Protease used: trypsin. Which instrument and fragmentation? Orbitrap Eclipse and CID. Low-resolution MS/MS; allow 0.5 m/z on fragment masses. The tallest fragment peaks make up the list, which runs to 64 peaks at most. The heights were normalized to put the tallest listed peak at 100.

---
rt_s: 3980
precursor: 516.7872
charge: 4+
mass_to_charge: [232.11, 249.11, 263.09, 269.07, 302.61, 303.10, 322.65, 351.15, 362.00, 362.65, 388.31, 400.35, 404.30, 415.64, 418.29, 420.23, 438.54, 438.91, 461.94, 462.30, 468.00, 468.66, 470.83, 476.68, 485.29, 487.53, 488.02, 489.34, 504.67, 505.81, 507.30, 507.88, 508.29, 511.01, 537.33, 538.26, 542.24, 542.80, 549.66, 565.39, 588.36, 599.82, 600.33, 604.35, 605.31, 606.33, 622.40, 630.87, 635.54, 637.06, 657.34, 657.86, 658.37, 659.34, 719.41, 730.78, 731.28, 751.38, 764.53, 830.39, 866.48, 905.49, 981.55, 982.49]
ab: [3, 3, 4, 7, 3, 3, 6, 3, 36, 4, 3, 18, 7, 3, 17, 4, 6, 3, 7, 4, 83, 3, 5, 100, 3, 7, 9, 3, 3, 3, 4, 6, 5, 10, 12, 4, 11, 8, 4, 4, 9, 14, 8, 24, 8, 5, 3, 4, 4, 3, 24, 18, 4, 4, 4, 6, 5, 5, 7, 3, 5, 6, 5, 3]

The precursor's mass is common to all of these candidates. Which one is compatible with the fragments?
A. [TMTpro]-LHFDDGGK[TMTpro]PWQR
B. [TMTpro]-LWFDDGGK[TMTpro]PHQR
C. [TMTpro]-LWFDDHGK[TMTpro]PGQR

B
Matches (b and y ions) = 7 for A, 21 for B and 17 for C.

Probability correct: 0.99
Fragment ions: {"y2+": 303.10, "y7+++": 362.00, "y8+++": 400.35, "b1+": 418.29, "y10+++": 488.02, "b6-H2O++": 511.01, "y4+": 537.33, "y4+ 13C": 538.26, "y7++": 542.24, "b10+++": 588.36, "y8++": 599.82, "b2+": 604.35, "b2+ 13C": 605.31, "y9++": 657.34, "b3+": 751.38, "b8++": 764.53, "b4+": 866.48, "b5+": 981.55, "b5+ 13C": 982.49}